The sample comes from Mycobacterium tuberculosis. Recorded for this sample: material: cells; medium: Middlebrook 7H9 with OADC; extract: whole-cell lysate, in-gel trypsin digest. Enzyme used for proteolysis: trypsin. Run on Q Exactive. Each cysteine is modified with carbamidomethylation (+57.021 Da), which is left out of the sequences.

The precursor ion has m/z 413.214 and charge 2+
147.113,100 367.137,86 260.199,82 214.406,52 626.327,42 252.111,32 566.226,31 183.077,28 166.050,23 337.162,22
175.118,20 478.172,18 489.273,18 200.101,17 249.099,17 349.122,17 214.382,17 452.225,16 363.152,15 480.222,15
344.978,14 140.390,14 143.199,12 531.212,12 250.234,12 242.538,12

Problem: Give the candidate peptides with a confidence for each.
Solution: AQHNDLK
ID confidence: 95%

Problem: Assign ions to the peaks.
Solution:
m/z 147.11: y1
m/z 183.08: b2-17
m/z 200.10: b2
m/z 252.11: int(HN)
m/z 260.20: y2
m/z 337.16: b3
m/z 367.14: int(HND)
m/z 480.22: int(HNDL)
m/z 489.27: y4
m/z 566.23: b5
m/z 626.33: y5

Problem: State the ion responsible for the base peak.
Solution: The signal at m/z 147.113 corresponds to y1, namely the last residue (K), charge 1+.